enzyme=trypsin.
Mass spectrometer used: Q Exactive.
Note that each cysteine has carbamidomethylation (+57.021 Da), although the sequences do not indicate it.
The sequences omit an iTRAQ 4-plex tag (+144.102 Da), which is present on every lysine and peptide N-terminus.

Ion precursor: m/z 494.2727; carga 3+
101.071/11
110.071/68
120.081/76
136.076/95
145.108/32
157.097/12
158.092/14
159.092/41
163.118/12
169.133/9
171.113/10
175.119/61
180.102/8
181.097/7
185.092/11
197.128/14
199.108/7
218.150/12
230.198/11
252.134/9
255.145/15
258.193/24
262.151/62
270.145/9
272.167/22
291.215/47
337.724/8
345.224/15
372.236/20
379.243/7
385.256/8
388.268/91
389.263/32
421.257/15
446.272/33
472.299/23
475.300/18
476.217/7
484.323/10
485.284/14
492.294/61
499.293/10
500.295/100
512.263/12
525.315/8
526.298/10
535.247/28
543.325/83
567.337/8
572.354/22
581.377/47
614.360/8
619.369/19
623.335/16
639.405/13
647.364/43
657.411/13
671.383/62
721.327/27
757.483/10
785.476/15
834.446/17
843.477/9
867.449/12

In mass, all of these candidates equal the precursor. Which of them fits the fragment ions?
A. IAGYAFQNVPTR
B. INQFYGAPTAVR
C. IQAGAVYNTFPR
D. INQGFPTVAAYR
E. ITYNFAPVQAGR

Result: B, INQFYGAPTAVR.

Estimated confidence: almost certain, 99%
Peak annotations: immonium Q at 101.07; immonium F at 120.08; immonium Y at 136.08; intact tag at 145.11; y1-17 at 158.09; AV internal at 171.11; y1 at 175.12; PT-18 internal at 181.10; PT internal at 199.11; a1 at 230.20; APT-18 internal at 252.13; b1 at 258.19; APT internal at 270.15; y5^2 at 272.17; y3 at 345.22; b2 at 372.24; y4 at 446.27; a3 at 472.30; b3 at 500.30; y5-18 at 525.32; y5-17 at 526.30; y5 at 543.33; y6 at 614.36; a4 at 619.37; b4 at 647.36; y7 at 671.38; y8 at 834.45; b6 at 867.45